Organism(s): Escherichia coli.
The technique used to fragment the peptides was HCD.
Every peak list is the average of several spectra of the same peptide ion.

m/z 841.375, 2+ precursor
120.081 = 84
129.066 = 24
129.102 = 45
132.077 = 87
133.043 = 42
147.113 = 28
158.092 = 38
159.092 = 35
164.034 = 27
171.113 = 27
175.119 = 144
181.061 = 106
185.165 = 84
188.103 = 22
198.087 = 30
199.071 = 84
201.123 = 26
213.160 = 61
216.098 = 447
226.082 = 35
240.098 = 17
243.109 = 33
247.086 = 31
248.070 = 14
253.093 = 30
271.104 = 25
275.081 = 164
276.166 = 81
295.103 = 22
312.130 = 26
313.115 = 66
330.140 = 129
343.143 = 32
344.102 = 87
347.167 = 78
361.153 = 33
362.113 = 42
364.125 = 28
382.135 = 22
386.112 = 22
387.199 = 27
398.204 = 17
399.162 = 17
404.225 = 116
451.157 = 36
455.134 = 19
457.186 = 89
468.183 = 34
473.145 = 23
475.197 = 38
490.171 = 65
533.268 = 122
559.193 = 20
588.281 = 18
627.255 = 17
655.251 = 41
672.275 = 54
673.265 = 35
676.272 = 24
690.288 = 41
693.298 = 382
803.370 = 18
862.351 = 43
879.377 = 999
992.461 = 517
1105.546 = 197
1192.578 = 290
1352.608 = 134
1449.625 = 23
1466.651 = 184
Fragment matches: 175.119 (y1) | 276.166 (y2) | 404.225 (y3) | 533.268 (y4) | 693.298 (y5) | 879.377 (y6) | 992.461 (y7) | 1105.546 (y8) | 1192.578 (y9) | 1352.608 (y10) | 1466.651 (y11) | 216.098 (b2) | 330.140 (b3) | 490.171 (b4) | 690.288 (b6) | 803.370 (b7) | 158.092 (y1-NH3) | 387.199 (y3-NH3) | 676.272 (y5-NH3) | 862.351 (y6-NH3) | 588.281 (y9-NH3 2+) | 1449.625 (y11-NH3) | 198.087 (b2-H2O) | 199.071 (b2-NH3) | 312.130 (b3-H2O) | 313.115 (b3-NH3) | 473.145 (b4-NH3) | 559.193 (b5-H2O) | 672.275 (b6-H2O) | 673.265 (b6-NH3) | 188.103 (a2) | 201.123 (internal-SL) | 243.109 (internal-QN) | 247.086 (internal-NC[Carbamidomethyl]-CO) | 248.070 (internal-C[Carbamidomethyl]S) | 275.081 (internal-NC[Carbamidomethyl]) | 343.143 (internal-C[Carbamidomethyl]SL-H2O) | 344.102 (internal-NC[Carbamidomethyl]S-H2O) | 361.153 (internal-C[Carbamidomethyl]SL) | 362.113 (internal-NC[Carbamidomethyl]S) | 475.197 (internal-NC[Carbamidomethyl]SL) | 133.043 (imm C(cam)) | 159.092 (imm W)
Proposed peptide: SQNC[Carbamidomethyl]SLIWC[Carbamidomethyl]EQTR
Confidence: 99%
Modifications: carbamidomethylation on C4 and carbamidomethylation on C9
Intensity explained: 82%
Bonds covered: 11 of 12
Order taken from the database: S1-Q2